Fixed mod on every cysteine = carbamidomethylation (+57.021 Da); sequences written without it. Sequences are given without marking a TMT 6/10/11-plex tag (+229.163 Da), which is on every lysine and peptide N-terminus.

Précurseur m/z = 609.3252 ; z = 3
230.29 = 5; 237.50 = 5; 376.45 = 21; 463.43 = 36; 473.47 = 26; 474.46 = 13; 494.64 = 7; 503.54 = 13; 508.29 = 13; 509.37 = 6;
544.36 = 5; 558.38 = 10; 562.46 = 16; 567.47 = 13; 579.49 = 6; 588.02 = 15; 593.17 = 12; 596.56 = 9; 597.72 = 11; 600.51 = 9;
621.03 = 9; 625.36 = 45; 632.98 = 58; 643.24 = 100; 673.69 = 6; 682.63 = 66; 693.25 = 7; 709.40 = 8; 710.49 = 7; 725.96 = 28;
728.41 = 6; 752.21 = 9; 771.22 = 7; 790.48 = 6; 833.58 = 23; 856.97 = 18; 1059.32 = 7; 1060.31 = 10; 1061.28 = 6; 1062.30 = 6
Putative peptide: VTETEDTQMVSK
Confidence: strong
Calculated monoisotopic mass: 1824.9545 Da | Mass error: -0.4 ppm | Bond coverage: 5 of 11 | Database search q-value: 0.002 | Source protein: Microtubule-associated tumor suppressor 1 (MTUS1, Q9ULD2) | Location: 371-382
Ion assignments: b10^2 = 682.63; b9^2 = 632.98; y9-18^2 = 625.36; y2 = 463.43; b11^2 = 725.96; y1 = 376.45; y3 = 562.46; b7^2 = 503.54; b8^2 = 567.47; b8-18^2 = 558.38; b10-18^2 = 673.69; y3-18 = 544.36

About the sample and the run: The sample derives from Homo sapiens. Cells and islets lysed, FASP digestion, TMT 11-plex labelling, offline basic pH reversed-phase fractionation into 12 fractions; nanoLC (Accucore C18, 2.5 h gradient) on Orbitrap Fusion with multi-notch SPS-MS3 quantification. Digested with trypsin. The spectra come from Orbitrap Fusion, and fragmentation was by CID. Fragments were measured at unit resolution, so match them within 0.5 m/z.